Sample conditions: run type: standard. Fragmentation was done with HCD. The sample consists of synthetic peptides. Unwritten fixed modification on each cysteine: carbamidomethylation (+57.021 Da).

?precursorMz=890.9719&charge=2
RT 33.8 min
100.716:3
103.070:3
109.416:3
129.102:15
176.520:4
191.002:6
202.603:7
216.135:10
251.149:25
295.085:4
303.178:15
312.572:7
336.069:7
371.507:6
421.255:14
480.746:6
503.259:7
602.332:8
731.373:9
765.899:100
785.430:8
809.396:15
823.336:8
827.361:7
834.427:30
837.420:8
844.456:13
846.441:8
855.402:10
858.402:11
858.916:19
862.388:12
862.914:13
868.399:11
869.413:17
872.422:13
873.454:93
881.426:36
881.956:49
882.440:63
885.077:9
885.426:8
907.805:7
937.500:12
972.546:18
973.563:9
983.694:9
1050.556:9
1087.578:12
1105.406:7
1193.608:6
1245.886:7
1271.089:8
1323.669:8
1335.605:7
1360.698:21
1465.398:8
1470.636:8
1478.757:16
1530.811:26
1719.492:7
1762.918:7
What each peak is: 765.899: y13++ | 881.956: precursor-H2O++ | 834.427: y14++ | 1530.811: y13 | 251.149: b2 | 1360.698: y11 | 972.546: y8 | 1478.757: b13 | 303.178: y2 | 809.396: b7 | 421.255: b4 | 844.456: y7 | 1087.578: y9 | 937.500: b8 | 731.373: y6 | 1050.556: b9 | 602.332: y5 | 503.259: y4
Possible peptides:
1. LHGICLDKLEVAEQR (99%)
PTMs: only the fixed ones; Chemical formula: C76H129N23O24S; Calculated monoisotopic mass: 1779.9302 Da; Mass error: -0.5 ppm; Share of listed intensity explained: 43%; Bond coverage: 10 of 14; Neutral mass: 1779.929 Da; Order taken from the database: G3-I4, C5-L6, A12-E13, Q14-R15